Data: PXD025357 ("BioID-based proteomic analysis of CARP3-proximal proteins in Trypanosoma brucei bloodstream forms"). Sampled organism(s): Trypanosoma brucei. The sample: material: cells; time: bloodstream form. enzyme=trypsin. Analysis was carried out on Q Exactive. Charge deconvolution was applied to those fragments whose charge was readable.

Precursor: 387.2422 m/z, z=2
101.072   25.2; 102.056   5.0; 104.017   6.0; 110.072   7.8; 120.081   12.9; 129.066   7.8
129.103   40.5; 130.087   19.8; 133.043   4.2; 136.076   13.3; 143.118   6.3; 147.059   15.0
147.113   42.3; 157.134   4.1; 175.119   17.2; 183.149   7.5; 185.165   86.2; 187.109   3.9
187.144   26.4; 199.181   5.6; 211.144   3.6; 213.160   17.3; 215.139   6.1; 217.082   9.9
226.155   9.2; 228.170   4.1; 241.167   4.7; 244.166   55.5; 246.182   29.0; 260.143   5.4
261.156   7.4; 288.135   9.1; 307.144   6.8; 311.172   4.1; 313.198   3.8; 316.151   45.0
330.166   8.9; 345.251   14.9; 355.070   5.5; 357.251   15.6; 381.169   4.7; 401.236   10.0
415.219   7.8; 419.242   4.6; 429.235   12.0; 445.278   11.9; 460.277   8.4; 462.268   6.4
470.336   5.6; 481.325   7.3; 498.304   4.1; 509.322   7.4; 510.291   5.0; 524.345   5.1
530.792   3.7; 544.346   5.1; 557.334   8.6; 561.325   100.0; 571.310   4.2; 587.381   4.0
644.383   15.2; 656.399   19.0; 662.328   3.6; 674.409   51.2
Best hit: VLTDVVK
Confidence: 99%
Modified residues: none
Calculated monoisotopic mass: 772.4695 Da
Precursor mass error: +0.5 ppm
Bonds covered: 6 of 6
Precursor neutral mass: 772.470 Da
Fragment ions:
101.072   25.2 (?); 102.056   5.0 (?); 104.017   6.0 (?); 110.072   7.8 (?); 120.081   12.9 (?); 129.066   7.8 (?)
129.103   40.5 (y_1-H2O); 130.087   19.8 (y_1-NH3); 133.043   4.2 (?); 136.076   13.3 (?); 143.118   6.3 (?); 147.059   15.0 (?)
147.113   42.3 (y_1); 157.134   4.1 (?); 175.119   17.2 (?); 183.149   7.5 (?); 185.165   86.2 (a_2); 187.109   3.9 (?)
187.144   26.4 (internal LT-CO); 199.181   5.6 (?); 211.144   3.6 (?); 213.160   17.3 (b_2); 215.139   6.1 (internal LT); 217.082   9.9 (internal TD)
226.155   9.2 (?); 228.170   4.1 (y_2-H2O); 241.167   4.7 (?); 244.166   55.5 (?); 246.182   29.0 (y_2); 260.143   5.4 (?)
261.156   7.4 (?); 288.135   9.1 (?); 307.144   6.8 (?); 311.172   4.1 (?); 313.198   3.8 (?); 316.151   45.0 (internal TDV)
330.166   8.9 (internal LTD); 345.251   14.9 (y_3); 355.070   5.5 (?); 357.251   15.6 (?); 381.169   4.7 (?); 401.236   10.0 (?)
415.219   7.8 (internal TDVV); 419.242   4.6 (?); 429.235   12.0 (b_4); 445.278   11.9 (?); 460.277   8.4 (y_4); 462.268   6.4 (?)
470.336   5.6 (?); 481.325   7.3 (?); 498.304   4.1 (?); 509.322   7.4 (?); 510.291   5.0 (b_5-H2O); 524.345   5.1 (?)
530.792   3.7 (?); 544.346   5.1 (?); 557.334   8.6 (?); 561.325   100.0 (y_5); 571.310   4.2 (?); 587.381   4.0 (?)
644.383   15.2 (?); 656.399   19.0 (y_6-H2O); 662.328   3.6 (?); 674.409   51.2 (y_6)